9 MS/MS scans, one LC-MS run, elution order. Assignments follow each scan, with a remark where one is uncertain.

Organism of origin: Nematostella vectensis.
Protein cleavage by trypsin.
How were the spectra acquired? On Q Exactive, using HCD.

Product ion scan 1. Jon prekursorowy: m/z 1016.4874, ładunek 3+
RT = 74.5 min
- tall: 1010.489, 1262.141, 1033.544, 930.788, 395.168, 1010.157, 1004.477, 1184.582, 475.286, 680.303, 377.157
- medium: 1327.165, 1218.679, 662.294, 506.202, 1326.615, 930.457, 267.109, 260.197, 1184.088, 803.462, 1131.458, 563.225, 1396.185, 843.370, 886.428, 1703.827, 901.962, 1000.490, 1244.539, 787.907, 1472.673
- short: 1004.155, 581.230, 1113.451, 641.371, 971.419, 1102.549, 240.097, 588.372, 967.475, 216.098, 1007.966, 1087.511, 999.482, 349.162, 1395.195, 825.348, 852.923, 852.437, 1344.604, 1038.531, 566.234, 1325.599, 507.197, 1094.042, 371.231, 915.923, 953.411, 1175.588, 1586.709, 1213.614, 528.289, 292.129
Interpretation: EQHEGVYQC[Carbamidomethyl]IVENNQGKTESQLSQLK via the M+1 peak
Match confidence: 99%
Protein's organism: Nematostella vectensis; Observed mass: 3046.440 Da (M+1 peak)
Labelled peaks:
mz,ion
260.197,y2
475.286,y4
588.372,y5
803.462,y7
1033.544,y9
1218.679,y11
787.907,y14(2+)
1703.827,y15
852.437,y15(2+)
901.962,y16(2+)
1038.531,y18(2+)
1102.549,y19(2+)
1184.088,y20(2+)
1262.141,y22(2+)
1395.195,y24(2+)
930.457,y24(3+)
395.168,b3
581.230,b5
680.303,b6
843.370,b7
971.419,b8
1131.458,b9
566.234,b9(2+)
1244.539,b10
1472.673,b12
1586.709,b13
371.231,y3-17
1094.042,y19-17(2+)
1175.588,y20-17(2+)
240.097,b2-18
377.157,b3-18
506.202,b4-18
563.225,b5-18
662.294,b6-18
825.348,b7-18
953.411,b8-18
1113.451,b9-18
1325.599,b11-18
1010.157,p-18(3+)
1010.489,p-17(3+)
216.098,int(SQ)
267.109,int(HE)
292.129,int(YQ)
930.788,y24(3+) iso1
1184.582,y20(2+) iso1

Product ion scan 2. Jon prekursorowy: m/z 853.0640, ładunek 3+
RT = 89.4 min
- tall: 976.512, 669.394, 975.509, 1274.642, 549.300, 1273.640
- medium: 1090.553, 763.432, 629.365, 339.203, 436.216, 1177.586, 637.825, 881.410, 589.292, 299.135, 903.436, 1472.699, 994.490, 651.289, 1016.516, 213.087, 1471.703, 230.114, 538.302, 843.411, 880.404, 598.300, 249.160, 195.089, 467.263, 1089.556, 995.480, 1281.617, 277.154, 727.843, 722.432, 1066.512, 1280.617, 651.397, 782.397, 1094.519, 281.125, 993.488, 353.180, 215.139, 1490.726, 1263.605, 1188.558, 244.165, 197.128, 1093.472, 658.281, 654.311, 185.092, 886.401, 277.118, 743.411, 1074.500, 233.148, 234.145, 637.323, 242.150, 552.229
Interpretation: FTN[Deamidated]SGQTC[Carbamidomethyl]VAPDYVLC[Carbamidomethyl]NPGIQSK
Match confidence: 40%
Competing matches: FTNSGQTC[Carbamidomethyl]VAPDYVLC[Carbamidomethyl]NPGIQSK via the M+1 peak (confidence 40%); FTNSGQ[Deamidated]TC[Carbamidomethyl]VAPDYVLC[Carbamidomethyl]NPGIQSK (confidence 10%)
A deamidated peptide is hard to tell from a heavier isotope of the unmodified one.
Protein's organism: Nematostella vectensis; Observed mass: 2556.170 Da
Labelled peaks, taking the likeliest candidate:
mz,ion
234.145,y2
629.365,y6
743.411,y7
903.436,y8
1016.516,y9
1490.726,y13
886.401,y8-17
549.300,y10-18(2+)
1472.699,y13-18

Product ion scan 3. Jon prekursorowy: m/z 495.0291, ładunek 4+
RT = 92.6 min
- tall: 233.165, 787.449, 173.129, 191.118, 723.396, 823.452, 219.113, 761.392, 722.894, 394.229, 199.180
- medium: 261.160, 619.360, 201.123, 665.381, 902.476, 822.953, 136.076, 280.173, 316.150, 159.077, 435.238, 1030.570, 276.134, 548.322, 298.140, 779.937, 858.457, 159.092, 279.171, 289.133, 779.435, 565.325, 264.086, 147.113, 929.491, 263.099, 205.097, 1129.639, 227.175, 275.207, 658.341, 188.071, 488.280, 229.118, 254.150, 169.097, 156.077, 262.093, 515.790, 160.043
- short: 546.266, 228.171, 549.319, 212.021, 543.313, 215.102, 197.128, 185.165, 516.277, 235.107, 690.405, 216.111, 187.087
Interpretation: LFASLDSIVKDPAALC[Carbamidomethyl]KK via the M+1 peak
Match confidence: 99%
Protein's organism: Nematostella vectensis; Observed mass: 1976.087 Da (M+1 peak)
Labelled peaks:
mz,ion
147.113,y1
275.207,y2
435.238,y3
548.322,y4
619.360,y5
787.449,y7
394.229,y7(2+)
902.476,y8
1030.570,y9
515.790,y9(2+)
1129.639,y10
565.325,y10(2+)
665.381,y12(2+)
722.894,y13(2+)
779.435,y14(2+)
822.953,y15(2+)
261.160,b2
233.165,a2
159.077,int(AS)
169.097,int(PA)
173.129,int(SL-28)
191.118,int(FA-28)
201.123,int(SL)
219.113,int(FA)
228.171,int(VK)
229.118,int(LD)
289.133,int(C[Carbamidomethyl]K)
298.140,int(SLD-18)
316.150,int(SLD)
723.396,y13(2+) iso1
779.937,y14(2+) iso1
823.452,y15(2+) iso1

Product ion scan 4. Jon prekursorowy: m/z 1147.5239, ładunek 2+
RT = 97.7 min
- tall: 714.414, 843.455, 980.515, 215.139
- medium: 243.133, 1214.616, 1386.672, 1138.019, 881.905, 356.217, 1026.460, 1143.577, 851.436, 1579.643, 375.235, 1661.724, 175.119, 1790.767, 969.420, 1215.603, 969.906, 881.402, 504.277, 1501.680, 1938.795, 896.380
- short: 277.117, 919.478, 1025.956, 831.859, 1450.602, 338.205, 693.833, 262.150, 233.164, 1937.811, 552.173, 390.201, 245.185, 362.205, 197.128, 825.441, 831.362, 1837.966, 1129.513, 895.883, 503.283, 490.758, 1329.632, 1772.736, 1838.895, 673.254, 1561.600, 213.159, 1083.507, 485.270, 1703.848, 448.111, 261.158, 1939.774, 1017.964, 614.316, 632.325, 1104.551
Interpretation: EILFEC[Carbamidomethyl]DGDAYHEPIELSR via the M+1 peak
Match confidence: 99%
Protein's organism: Nematostella vectensis; Observed mass: 2293.033 Da (M+1 peak)
Labelled peaks:
mz,ion
175.119,y1
262.150,y2
375.235,y3
504.277,y4
714.414,y6
843.455,y7
980.515,y8
1143.577,y9
1214.616,y10
1329.632,y11
1386.672,y12
693.833,y12(2+)
1501.680,y13
1661.724,y14
831.362,y14(2+)
1790.767,y15
895.883,y15(2+)
1937.811,y16
969.420,y16(2+)
1025.956,y17(2+)
243.133,b2
356.217,b3
503.283,b4
632.325,b5
1450.602,b12
1579.643,b13
825.441,y7-18
1772.736,y15-18
338.205,b3-18
485.270,b4-18
614.316,b5-18
215.139,a2
1138.019,p-18(2+)
233.164,int(LF-28)
261.158,int(LF)
277.117,int(FE)
390.201,int(LFE)
448.111,int(C[Carbamidomethyl]DGD)
552.173,int(FEC[Carbamidomethyl]D)
831.859,y14(2+) iso1
896.380,y15(2+) iso1
1026.460,y17(2+) iso1

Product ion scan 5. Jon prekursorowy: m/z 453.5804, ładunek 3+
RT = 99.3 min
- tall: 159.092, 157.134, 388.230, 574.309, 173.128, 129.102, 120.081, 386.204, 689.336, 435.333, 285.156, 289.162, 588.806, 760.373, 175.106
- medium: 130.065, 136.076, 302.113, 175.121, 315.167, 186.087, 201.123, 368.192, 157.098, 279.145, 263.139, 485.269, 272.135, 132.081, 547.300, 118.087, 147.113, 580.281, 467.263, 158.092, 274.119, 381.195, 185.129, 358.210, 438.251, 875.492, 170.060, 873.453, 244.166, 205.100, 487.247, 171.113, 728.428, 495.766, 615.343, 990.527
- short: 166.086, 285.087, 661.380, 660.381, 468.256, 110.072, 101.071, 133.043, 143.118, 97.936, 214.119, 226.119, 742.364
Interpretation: TVNAVIADWVNR via the M+1 peak
Match confidence: 99%
Protein's organism: Nematostella vectensis; Observed mass: 1357.719 Da (M+1 peak)
Labelled peaks:
mz,ion
175.121,y1
289.162,y2
388.230,y3
574.309,y4
689.336,y5
760.373,y6
873.453,y7
201.123,b2
315.167,b3
386.204,b4
485.269,b5
158.092,y1-17
272.135,y2-17
279.145,y4-17(2+)
742.364,y6-18
368.192,b4-18
467.263,b5-18
173.128,a2
358.210,a4
143.118,int(AV-28)
157.134,int(IA-28)
171.113,int(AV)
185.129,int(IA)
186.087,int(NA)
214.119,int(VN)
274.119,int(DW-28)
285.156,int(VNA)
302.113,int(DW)
159.092,Imm-W

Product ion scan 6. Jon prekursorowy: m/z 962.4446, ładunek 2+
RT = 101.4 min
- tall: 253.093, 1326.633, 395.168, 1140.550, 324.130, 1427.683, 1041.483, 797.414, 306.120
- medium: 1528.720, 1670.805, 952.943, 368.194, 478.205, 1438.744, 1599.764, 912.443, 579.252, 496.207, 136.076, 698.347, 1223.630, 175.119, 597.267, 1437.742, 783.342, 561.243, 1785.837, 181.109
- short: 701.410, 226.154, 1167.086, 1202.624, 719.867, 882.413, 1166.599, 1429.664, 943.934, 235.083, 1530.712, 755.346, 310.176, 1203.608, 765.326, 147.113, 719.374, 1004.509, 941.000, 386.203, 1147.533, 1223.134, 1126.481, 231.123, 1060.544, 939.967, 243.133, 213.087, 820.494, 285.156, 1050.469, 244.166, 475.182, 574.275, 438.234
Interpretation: HDAATTWVEDVTTSSFR via the M+1 peak
Match confidence: 99%
Protein's organism: Nematostella vectensis; Observed mass: 1922.875 Da (M+1 peak)
Labelled peaks:
mz,ion
175.119,y1
698.347,y6
797.414,y7
912.443,y8
1041.483,y9
1140.550,y10
1326.633,y11
1427.683,y12
1528.720,y13
1599.764,y14
1670.805,y15
1785.837,y16
253.093,b2
324.130,b3
395.168,b4
597.267,b6
783.342,b7
882.413,b8
1126.481,b10
235.083,b2-18
306.120,b3-18
478.205,b5-18
579.252,b6-18
765.326,b7-18
755.346,a7
952.943,p-18(2+)

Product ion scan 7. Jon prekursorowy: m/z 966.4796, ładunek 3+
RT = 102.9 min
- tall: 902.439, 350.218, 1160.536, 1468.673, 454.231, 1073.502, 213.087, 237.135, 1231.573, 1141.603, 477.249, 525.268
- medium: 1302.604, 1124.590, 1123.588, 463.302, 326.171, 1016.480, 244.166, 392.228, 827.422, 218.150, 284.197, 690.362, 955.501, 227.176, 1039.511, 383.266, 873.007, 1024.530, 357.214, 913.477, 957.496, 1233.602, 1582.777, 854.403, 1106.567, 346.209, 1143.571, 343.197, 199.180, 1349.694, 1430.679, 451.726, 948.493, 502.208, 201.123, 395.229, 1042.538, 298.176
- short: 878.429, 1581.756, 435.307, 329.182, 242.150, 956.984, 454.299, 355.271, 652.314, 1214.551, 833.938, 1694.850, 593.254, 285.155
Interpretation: IIGVAMGNQASVPDLQAASGNPDNVMQAK via the M+1 peak
Match confidence: 98%
Protein's organism: Nematostella vectensis; Observed mass: 2896.417 Da (M+1 peak)
Labelled peaks:
mz,ion
218.150,y2
346.209,y3
477.249,y4
690.362,y6
902.439,y8
451.726,y8(2+)
1016.480,y9
1073.502,y10
1160.536,y11
1231.573,y12
1302.604,y13
1430.679,y14
878.429,y17(2+)
227.176,b2
284.197,b3
383.266,b4
454.299,b5
955.501,b10
1042.538,b11
1141.603,b12
201.123,y2-17
329.182,y3-17
1214.551,y12-17
1024.530,b11-18
1123.588,b12-18
1124.590,b12-17
199.180,a2
355.271,a4
213.087,int(PD)
242.150,int(LQ)
326.171,int(PDL)
454.231,int(PDLQ)
525.268,int(PDLQA)

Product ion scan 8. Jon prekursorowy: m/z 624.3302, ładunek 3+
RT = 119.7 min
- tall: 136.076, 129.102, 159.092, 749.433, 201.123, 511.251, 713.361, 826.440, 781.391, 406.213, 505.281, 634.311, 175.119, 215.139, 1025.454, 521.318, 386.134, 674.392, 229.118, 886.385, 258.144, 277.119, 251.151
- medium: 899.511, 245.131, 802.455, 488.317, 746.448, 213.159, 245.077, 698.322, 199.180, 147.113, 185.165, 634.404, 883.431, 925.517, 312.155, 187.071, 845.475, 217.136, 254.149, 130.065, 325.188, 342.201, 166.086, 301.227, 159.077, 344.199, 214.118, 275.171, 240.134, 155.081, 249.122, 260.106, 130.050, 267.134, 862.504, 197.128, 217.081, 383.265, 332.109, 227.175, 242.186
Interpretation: IKLLDYVDEFEVMQK via the M+1 peak
Match confidence: 99%
Protein's organism: Nematostella vectensis; Observed mass: 1869.969 Da (M+1 peak)
Labelled peaks:
mz,ion
147.113,y1
275.171,y2
406.213,y3
505.281,y4
781.391,y6
1025.454,y8
242.186,b2
746.448,b6
129.102,y1-18
258.144,y2-17
342.201,int(LLD)
136.076,Imm-Y

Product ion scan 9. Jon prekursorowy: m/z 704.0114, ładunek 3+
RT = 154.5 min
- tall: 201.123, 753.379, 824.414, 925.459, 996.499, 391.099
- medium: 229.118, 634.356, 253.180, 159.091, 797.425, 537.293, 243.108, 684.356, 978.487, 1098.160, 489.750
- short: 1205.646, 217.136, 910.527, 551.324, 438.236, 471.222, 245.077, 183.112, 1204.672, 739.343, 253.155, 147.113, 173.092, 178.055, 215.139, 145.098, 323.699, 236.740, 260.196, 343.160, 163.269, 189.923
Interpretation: DINQWVDELATASDQYLK via the M+1 peak
Match confidence: 99%
Observed mass: 2109.012 Da (M+1 peak)
Labelled peaks:
mz,ion
147.113,y1
260.196,y2
551.324,y4
753.379,y6
824.414,y7
925.459,y8
996.499,y9
229.118,b2
343.160,b3
471.222,b4
978.487,y9-18
489.750,y9-18(2+)
739.343,b6-17
201.123,a2
145.098,int(AT-28)
173.092,int(AT)
243.108,int(NQ)
245.077,int(DE)
159.091,Imm-W